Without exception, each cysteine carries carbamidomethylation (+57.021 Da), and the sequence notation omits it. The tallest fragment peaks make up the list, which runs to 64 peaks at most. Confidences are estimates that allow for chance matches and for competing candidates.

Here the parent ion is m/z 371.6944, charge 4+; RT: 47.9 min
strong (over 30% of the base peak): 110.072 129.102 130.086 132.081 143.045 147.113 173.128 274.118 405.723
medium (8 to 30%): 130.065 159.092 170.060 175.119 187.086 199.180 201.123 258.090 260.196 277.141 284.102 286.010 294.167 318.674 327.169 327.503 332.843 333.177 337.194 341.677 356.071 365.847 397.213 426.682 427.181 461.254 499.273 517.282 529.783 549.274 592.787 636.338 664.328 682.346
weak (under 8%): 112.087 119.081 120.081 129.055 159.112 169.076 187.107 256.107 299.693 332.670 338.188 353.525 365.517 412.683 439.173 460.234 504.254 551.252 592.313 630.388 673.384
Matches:
  VSISPGDHVMEGKK	90%
Formula: C63H106N18O21S
Precursor error: -1.1 ppm
Explained intensity: 32%
Bonds covered: 5 of 13
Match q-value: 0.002
Source protein: B-cell receptor CD22 (Cd22, P35329)
Observed mass: 1482.748 Da
Order not fixed by the main ion series: V1-S2, P5-V9, M10-K13
Fragment annotation: y7-18^2 405.72, y1-18 129.10, imm. H 110.07, y1 147.11, y1-17 130.09, y10^2 549.27, y11^2 592.79, y5 592.31, a2 159.11, b2 187.11

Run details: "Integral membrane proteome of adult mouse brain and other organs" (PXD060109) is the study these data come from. The sample analysed here came from Mus musculus. Experimental condition: genotype: wild type; material: spleen; extract: integral membrane fraction (carbonate-extracted); time: adult. The sample was digested using trypsin.